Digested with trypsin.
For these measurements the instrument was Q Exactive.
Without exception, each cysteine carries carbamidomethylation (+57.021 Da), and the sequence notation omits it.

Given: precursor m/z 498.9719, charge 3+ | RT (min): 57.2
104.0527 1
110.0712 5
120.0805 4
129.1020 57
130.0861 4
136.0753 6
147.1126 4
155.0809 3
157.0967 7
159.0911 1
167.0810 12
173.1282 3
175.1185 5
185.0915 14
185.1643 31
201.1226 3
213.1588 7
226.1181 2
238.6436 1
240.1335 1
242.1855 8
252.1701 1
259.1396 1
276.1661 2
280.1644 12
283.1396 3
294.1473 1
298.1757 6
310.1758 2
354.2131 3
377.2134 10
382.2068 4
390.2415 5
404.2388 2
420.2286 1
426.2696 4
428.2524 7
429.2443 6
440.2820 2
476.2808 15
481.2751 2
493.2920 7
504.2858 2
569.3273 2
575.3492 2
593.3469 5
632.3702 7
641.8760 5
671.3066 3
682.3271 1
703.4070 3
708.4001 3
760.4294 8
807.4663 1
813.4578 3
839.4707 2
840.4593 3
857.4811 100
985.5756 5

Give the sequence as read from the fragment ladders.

The precursor, m/z 498.9719 with charge state 3+, has neutral mass 1493.894 Da.

y series from the C-terminal end, starting value H2O + H+ (19.018):
y1 175.1185: +156.1007 = R
y2 276.1661: +101.0476 = T
y3 377.2134: +101.0473 = T
y4 476.2808: +99.0674 = V
y5 575.3492: +99.0684 = V
y6 632.3702: +57.0210 = G
y7 703.4070: +71.0368 = A
y8 760.4294: +57.0224 = G
y9 857.4811: +97.0517 = P
y10 985.5756: +128.0945 = K
Last y ion to MH+: 509.33 = a gap, not read here

These singly charged ions give only part of the sequence: (509.33 Da)KPGAGVVTTR.

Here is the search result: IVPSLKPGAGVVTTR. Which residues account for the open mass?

509.33 = IVPSL (calculated 509.321)
Calculated mass 1493.893 Da; observed 1493.894 Da.

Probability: 99%
Ion assignments:
  129.10 internal GV-28
  155.08 internal PG
  157.10 internal GV
  167.08 internal PS-18
  173.13 internal SL-28
  175.12 y1
  185.09 internal PS
  185.16 a2
  201.12 internal SL
  213.16 b2
  226.12 internal PGA
  238.64 y4^2+
  242.19 internal LK
  259.14 y2-17
  276.17 y2
  280.16 internal PSL-18
  283.14 internal PGAG
  298.18 internal PSL
  354.21 internal KPGA
  377.21 y3
  382.21 internal PGAGV
  426.27 internal PSLK
  428.25 y13^3+
  429.24 y9^2+
  476.28 y4
  481.28 internal PGAGVV
  493.29 y10^2+
  575.35 y5
  593.35 y12^2+
  632.37 y6
  641.88 y13^2+
  703.41 y7
  760.43 y8
  839.47 y9-18
  840.46 y9-17
  857.48 y9
  985.58 y10